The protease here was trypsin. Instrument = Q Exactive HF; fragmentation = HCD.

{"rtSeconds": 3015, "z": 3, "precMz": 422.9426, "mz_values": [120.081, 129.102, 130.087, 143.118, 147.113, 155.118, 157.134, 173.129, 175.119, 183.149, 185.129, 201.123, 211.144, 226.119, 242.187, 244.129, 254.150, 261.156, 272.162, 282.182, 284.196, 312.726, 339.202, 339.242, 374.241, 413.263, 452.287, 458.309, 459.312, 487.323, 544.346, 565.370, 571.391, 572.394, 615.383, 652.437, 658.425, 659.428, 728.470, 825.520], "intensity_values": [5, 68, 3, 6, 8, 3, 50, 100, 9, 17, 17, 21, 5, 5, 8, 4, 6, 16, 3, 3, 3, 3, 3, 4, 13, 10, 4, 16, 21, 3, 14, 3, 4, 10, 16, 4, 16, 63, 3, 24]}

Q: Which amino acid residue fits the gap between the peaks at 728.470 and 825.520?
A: The gap is 97.050, which matches proline (P), residue mass 97.053.

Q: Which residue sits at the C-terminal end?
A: Lysine, written K.

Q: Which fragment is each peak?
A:
147.113  y1
261.156  y2
374.241  y3
487.323  y4
544.346  y5
615.383  y6
728.470  y7
825.520  y8
413.263  y8++
201.123  b2
652.437  b6
129.102  y1-H2O
130.087  y1-NH3
244.129  y2-NH3
173.129  a2
157.134  IA-CO internal
183.149  PI-CO internal
185.129  IA internal
211.144  PI internal
242.187  LK internal
282.182  PIA internal
284.196  GLL internal
339.202  PIAG internal
339.242  LKP internal
452.287  PIAGL internal
565.370  PIAGLL internal

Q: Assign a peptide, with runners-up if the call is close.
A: SLLKPIAGLLNK
Certainty: confident, 99%
Other contenders: nothing close

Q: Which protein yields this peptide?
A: NmrA-like domain-containing protein (BJF96_g9027, A0A2J8DNR3), residues 286 to 297.

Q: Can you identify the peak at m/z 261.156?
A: The annotation at m/z 261.156 is y2, which stands for the last 2 residues (NK), charge 1+.

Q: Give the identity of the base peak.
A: You are looking at a2 at m/z 173.129, which corresponds to the first 2 residues (SL), charge 1+, minus CO.

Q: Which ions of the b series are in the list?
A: b2 and b6.